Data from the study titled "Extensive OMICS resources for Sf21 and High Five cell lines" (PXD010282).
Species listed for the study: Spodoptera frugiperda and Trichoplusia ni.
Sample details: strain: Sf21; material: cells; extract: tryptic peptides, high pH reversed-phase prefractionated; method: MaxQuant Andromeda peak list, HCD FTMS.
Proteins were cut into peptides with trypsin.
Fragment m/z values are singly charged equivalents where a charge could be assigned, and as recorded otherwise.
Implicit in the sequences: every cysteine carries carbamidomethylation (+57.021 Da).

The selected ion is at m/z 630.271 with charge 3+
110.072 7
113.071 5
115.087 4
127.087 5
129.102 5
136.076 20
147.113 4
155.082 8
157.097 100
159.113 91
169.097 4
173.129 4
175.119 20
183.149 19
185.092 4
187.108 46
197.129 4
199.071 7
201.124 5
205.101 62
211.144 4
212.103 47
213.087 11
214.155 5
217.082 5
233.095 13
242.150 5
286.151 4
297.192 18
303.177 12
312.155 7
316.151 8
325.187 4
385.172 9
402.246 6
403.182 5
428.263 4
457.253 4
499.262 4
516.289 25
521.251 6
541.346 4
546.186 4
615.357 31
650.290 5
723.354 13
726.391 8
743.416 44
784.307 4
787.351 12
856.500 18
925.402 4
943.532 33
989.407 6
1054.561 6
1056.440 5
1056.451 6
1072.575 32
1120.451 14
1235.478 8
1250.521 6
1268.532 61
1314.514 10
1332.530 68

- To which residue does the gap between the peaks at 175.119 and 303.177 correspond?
  The difference is 128.058, which corresponds to glutamine (Q), residue mass 128.059.

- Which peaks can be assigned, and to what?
  175.119 -> y1 +R, 303.177 -> y2 +Q, 521.251 -> y4 +AM(+15.99), 650.290 -> y5 +E, 787.351 -> y6 +H, 989.407 -> y8 +SD, 1120.451 -> y9 +M, 1235.478 -> y10 +D, 1332.530 -> y11 +P, 233.095 -> b2 +TM, 286.151 -> y2-NH3, 457.253 -> y4-CH4SO, 723.354 -> y6-CH4SO, 385.172 -> y6-H2O^2, 1056.451 -> y9-CH4SO, 1268.532 -> y11-CH4SO, 1314.514 -> y11-H2O, 205.101 -> a2, 212.103 -> internal-GGP, 325.187 -> internal-GGPL, 546.186 -> internal-PDMSD, 110.072 -> imm(H)

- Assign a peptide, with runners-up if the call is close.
  TMGGPLPDMSDHEAM(+15.99)QR [very high]

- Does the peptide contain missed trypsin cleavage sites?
  Missed sites: 0.

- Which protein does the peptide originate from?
  Mitochondrial import receptor subunit TOM20 homolog (LOC118276916, A0A2H1WSJ2, Spodoptera frugiperda), residues 56 to 72.